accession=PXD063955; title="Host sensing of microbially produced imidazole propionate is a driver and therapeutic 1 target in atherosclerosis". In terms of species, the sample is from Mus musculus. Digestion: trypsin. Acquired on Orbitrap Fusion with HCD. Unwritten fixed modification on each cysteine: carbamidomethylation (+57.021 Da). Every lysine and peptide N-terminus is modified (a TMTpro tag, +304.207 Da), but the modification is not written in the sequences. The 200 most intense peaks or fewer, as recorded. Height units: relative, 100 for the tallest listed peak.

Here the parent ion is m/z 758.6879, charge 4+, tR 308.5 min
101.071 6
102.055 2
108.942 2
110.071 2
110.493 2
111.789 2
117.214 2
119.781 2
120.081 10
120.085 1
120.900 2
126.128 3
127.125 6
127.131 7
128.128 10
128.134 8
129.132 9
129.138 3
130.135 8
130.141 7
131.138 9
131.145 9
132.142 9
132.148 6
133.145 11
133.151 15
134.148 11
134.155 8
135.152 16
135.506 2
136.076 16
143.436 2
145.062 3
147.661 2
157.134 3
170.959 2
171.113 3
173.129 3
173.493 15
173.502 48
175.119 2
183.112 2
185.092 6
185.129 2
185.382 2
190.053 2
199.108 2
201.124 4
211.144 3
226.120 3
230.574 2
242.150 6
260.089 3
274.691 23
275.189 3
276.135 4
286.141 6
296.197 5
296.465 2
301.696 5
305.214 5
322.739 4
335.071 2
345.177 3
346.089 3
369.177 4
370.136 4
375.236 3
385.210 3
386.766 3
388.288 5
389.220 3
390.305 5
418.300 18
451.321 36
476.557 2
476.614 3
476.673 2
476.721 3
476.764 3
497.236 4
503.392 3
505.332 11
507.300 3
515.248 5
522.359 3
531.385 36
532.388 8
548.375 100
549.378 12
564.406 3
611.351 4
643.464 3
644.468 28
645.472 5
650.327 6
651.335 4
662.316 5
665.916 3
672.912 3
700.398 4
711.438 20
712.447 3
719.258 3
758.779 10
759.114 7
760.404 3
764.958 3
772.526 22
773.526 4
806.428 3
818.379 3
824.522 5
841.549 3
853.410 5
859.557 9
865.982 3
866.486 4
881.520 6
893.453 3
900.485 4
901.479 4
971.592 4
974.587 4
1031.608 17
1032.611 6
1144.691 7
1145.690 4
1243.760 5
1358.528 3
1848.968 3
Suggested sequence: LIIQSN(deam)GLVTTTPTSTQFLYPK [high, 99%]
Modifications: deamidation on N6 | Monoisotopic mass: 3030.7138 Da | Mass error: +2.9 ppm | Backbone bonds with an ion: 14 of 21 | From protein: Transcription factor JunD (Jund, P15066) | Protein positions: 106-127 | Protein's organism: Mus musculus | Precursor neutral mass: 3030.722 Da | Order not shown by the fragments: T10-Q17
Matched peaks: y1 (451.321); y2 (548.375); y2^2 (274.691); y3 (711.438); y4 (824.522); y5 (971.592); b1 (418.300); b2 (531.385); b3 (644.468); b4 (772.526); b5 (859.557); b6 (974.587); b7 (1031.608); b8 (1144.691); b9 (1243.760); b5-18 (841.549); a1 (390.305); a2 (503.392); int. GL (171.113); int. VT-28 (173.129); int. VT-18 (183.112); int. TP (199.108); int. VT (201.124); int. IQ (242.150); int. SN(deam)G (260.089); int. QF (276.135); int. N(deam)GL (286.141); int. N(deam)GLV (385.210); int. QFL (389.220); int. PTSTQ (515.248); int. PTSTQF (662.316); imm. Q (101.071); imm. F (120.081); imm. Y (136.076); intact tag (305.214); reporter ion (126.128); reporter ion (127.125); reporter ion (127.131); reporter ion (128.128); reporter ion (128.134); reporter ion (129.132); reporter ion (129.138); reporter ion (130.135); reporter ion (130.141); reporter ion (131.138); reporter ion (131.145); reporter ion (132.142); reporter ion (132.148); reporter ion (133.145); reporter ion (133.151); reporter ion (134.148); reporter ion (134.155); reporter ion (135.152); b2+i (532.388); y2+i (549.378); b3+i (645.472); y3+i (712.447); b4+i (773.526); b7+i (1032.611); b8+i (1145.690)